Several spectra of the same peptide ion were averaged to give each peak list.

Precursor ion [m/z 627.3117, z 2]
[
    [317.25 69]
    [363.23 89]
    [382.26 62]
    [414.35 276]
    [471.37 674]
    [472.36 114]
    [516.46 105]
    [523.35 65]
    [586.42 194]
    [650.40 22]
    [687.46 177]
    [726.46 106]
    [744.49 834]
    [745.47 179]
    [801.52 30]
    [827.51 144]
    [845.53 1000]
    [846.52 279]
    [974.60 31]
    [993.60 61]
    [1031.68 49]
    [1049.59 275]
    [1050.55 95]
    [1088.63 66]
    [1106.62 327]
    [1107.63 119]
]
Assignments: 845.53 is y9, 744.49 is y8, 471.37 is y5, 1106.62 is y12, 846.52 is y9 iso1, 414.35 is y4, 1049.59 is y11, 586.42 is y6, 745.47 is y8 iso1, 687.46 is y7, 827.51 is y9-H2O, 1107.63 is b12, 472.36 is y5 iso1, 726.46 is y8-H2O, 516.46 is y11-H2O++, 317.25 is y3, 1088.63 is y12-H2O, 1031.68 is y11-H2O, 974.60 is y10-H2O, 650.40 is b7-H2O
Leading candidate: FGGFTGTDGPLGK
Match confidence: 99%
Mods: none
Theoretical neutral mass: 1252.6088 Da
Explained intensity: 93%
Bond coverage: 10 of 12
Stretches of unproven order: G3-F4, L11-G12

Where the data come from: Source species: Zea mays. Ions fragmented via HCD. Low-resolution MS/MS; allow 0.5 m/z on fragment masses.